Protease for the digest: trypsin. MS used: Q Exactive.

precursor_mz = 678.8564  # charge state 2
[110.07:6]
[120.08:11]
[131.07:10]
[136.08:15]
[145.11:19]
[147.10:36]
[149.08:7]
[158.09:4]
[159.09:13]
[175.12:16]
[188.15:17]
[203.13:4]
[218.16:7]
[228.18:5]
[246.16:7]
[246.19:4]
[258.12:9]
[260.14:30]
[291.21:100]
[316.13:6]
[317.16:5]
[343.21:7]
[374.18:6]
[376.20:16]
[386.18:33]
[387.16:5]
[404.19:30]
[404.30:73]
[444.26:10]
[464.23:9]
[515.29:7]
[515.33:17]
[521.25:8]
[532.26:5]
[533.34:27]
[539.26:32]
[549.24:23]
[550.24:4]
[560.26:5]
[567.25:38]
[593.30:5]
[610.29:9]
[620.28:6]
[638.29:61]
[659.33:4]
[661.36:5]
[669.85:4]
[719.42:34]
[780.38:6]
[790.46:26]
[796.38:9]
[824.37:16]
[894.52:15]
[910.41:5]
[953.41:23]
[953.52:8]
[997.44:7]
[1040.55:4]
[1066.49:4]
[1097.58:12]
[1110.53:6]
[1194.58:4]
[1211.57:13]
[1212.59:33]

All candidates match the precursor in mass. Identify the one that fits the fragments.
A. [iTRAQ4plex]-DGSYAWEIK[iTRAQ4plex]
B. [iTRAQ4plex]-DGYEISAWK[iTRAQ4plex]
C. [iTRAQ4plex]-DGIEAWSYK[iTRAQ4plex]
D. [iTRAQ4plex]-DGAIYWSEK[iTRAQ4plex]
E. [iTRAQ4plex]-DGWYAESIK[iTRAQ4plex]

Result: A, [iTRAQ4plex]-DGSYAWEIK[iTRAQ4plex]. Matches (b and y ions) = 16 for A, 6 for B, 6 for C, 6 for D and 8 for E.

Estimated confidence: confident
Peak annotations: y1+ +K[iTRAQ4plex] = 291.21; y2+ +I = 404.30; y3+ +E = 533.34; y4+ +W = 719.42; y5+ +A = 790.46; y6+ +Y = 953.52; y7+ +S = 1040.55; y8+ +G = 1097.58; b1+ +[iTRAQ4plex]-D = 260.14; b2+ +G = 317.16; b3+ +S = 404.19; b4+ +Y = 567.25; b5+ +A = 638.29; b6+ +W = 824.37; b7+ +E = 953.41; b8+ +I = 1066.49; y3-H2O+ = 515.33; b3-H2O+ = 386.18; b4-H2O+ = 549.24; b5-H2O+ = 620.28; a3+ = 376.20; a4+ = 539.26; a5+ = 610.29; a6+ = 796.38; p-H2O++ = 669.85; int. AW = 258.12; int. WE = 316.13; immonium Y = 136.08; immonium W = 159.09; intact tag = 145.11